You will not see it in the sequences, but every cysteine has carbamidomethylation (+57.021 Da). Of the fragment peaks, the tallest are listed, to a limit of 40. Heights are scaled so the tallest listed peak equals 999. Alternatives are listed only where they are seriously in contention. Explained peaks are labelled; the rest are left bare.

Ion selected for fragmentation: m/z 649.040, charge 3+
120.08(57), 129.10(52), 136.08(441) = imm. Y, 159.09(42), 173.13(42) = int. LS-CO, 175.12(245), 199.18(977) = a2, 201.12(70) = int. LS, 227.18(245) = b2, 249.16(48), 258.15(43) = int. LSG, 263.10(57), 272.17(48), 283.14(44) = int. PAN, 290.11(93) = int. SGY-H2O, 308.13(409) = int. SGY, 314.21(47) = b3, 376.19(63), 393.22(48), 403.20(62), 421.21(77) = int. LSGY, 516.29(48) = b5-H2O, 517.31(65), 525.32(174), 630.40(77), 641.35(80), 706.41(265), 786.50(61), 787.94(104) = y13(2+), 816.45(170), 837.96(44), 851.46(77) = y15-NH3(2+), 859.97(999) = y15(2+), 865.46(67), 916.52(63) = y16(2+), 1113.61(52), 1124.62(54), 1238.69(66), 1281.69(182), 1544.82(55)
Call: LLSGYLPANTERRKLTL
Match confidence: possible

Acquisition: The sample analysed here came from Homo sapiens. Dissociation method: HCD.